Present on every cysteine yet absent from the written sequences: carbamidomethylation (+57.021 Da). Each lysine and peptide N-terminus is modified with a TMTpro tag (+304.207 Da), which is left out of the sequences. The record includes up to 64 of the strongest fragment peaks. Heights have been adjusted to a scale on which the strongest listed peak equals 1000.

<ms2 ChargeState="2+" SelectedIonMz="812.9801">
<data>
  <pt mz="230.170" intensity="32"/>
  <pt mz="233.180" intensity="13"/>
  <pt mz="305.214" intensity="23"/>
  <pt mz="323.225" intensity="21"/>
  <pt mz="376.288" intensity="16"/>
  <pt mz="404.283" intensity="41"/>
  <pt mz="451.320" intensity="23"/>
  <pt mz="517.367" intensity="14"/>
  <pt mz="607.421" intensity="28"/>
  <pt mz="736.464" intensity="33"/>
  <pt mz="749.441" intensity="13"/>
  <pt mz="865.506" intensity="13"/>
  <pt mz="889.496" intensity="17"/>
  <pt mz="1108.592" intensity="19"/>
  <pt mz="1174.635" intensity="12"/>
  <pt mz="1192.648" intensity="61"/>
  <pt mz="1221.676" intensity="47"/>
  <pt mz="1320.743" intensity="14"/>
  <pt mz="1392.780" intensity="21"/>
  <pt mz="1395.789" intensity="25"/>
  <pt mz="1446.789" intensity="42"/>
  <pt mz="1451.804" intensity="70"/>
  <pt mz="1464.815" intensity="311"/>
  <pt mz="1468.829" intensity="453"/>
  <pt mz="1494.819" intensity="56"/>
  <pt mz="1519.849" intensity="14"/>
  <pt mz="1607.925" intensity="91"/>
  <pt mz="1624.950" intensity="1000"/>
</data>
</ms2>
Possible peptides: {"VLNEEERK": 0.90}
Mods: only the fixed ones
Mass error: +0.9 ppm
Matched intensity: 51%
Bond coverage: 6 of 7
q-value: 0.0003
Protein: Catalase (CAT, A0A9F2WGG4)
Residues: 450-457
Species: Python bivittatus
Neutral mass: 1623.946 Da
Fragment annotation:
305.21: whole tag
376.29: a1
404.28: b1
451.32: y1
517.37: b2
607.42: y2
736.46: y3
865.51: y4
889.50: b5
1108.59: y6
1174.64: b7
1221.68: y7
1624.95: p

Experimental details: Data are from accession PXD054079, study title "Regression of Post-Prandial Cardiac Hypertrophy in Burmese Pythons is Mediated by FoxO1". In terms of species, the sample is from Python bivittatus. Protease used: trypsin. The spectra were recorded on Q Exactive HF-X. Where isotope peaks gave a fragment's charge, it was converted to its singly charged m/z.